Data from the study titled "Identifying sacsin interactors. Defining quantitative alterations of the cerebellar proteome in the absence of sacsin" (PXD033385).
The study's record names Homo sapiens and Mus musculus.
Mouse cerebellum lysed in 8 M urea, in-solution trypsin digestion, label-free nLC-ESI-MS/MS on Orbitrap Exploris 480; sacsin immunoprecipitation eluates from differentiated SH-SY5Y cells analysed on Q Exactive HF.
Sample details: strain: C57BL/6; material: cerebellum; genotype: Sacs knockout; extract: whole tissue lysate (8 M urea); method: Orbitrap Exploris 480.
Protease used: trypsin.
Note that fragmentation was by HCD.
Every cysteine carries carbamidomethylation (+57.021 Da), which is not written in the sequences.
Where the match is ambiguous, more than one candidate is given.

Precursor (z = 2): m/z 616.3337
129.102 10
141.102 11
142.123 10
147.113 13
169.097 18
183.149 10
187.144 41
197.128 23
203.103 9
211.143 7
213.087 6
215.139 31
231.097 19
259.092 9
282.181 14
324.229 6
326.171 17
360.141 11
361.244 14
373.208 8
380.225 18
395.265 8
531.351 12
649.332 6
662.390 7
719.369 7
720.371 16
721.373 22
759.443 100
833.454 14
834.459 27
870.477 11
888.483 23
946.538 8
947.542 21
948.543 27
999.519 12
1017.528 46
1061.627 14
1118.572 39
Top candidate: ITEEPMGITLK
Certainty: 0.99
Theoretical neutral mass: 1230.6530 Da; Mass error: -0.1 ppm; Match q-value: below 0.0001; From protein: 55 kDa erythrocyte membrane protein (Mpp1, P70290); Taxon: Mus musculus; Order not shown by the fragments: G7-I8, T9-L10
Annotated peaks:
ion	m/z
y_1-H2O	129.102
y_1	147.113
a_2	187.144
b_2-H2O	197.128
internal TE-CO	203.103
internal TE-H2O	213.087
b_2	215.139
internal TE	231.097
internal EE	259.092
b_3-H2O	326.171
internal TEE	360.141
y_3	361.244
y_7++	380.225
y_5	531.351
y_6	662.390
y_7	759.443
y_8-H2O	870.477
y_8	888.483
y_9-H2O	999.519
y_9	1017.528
y_10	1118.572